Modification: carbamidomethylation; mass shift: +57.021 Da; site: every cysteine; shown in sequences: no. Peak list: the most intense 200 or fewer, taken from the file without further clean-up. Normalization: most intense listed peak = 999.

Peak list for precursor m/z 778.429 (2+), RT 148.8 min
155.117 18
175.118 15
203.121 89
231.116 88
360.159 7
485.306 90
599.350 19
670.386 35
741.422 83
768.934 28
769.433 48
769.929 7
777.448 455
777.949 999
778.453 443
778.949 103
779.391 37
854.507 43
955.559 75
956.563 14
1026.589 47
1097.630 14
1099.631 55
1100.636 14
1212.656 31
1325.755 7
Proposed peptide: VMLDAATLAANPQLK - confident, 99%
PTMs: none
Chemical formula: C68H118N18O21S
Monoisotopic mass: 1554.8440 Da
Matched intensity: 22%
Bonds covered: 10 of 14
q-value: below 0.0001
Protein: Glycerate dehydrogenase (hprA, Q88PT6)
Order not fixed by the main ion series: V1-M2, P12-K15
Ion assignments:
203.121	a2
231.116	b2
360.159	internal MLD
485.306	y4
599.350	y5
670.386	y6
741.422	y7
854.507	y8
955.559	y9
956.563	y9 isotope
1026.589	y10
1097.630	y11
1212.656	y12
1325.755	y13

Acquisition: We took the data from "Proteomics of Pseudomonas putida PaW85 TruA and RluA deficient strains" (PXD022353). The sample comes from Pseudomonas putida KT2440. Sample details: strain: PaW85 (KT2440 isogenic); material: whole cells; genotype: wild type; medium: M9 glucose + casamino acids; time: mid-log phase. Digestion: trypsin. Mass spectrometer: LTQ Orbitrap XL.